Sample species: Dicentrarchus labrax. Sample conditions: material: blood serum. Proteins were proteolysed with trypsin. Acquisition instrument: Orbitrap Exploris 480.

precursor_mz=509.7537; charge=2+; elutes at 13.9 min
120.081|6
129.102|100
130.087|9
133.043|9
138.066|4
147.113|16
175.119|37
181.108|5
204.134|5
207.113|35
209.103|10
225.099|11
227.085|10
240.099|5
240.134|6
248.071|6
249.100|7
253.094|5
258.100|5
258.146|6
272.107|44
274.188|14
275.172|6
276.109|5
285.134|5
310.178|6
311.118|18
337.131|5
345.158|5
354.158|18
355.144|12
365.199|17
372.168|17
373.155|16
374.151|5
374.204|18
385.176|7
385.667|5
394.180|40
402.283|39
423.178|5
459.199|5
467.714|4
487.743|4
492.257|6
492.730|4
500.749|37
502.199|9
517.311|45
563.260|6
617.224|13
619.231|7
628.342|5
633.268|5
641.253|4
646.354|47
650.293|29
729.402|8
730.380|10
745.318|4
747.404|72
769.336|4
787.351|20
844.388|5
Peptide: C(pyrocam)KTEDKVR, likely, 75%
Precursor neutral mass: 1017.493 Da
Peaks accounted for: y1+ at 175.119 | y2+ at 274.188 | y3+ at 402.283 | y4+ at 517.311 | y5+ at 646.354 | y6+ at 747.404 | y6++ at 374.204 | b2+ at 272.107 | b3+ at 373.155 | b4+ at 502.199 | b5+ at 617.224 | b6+ at 745.318 | b7+ at 844.388 | y5-H2O+ at 628.342 | y6-NH3+ at 730.380 | y6-H2O++ at 365.199 | b3-H2O+ at 355.144 | a3+ at 345.158 | precursor-H2O++ at 500.749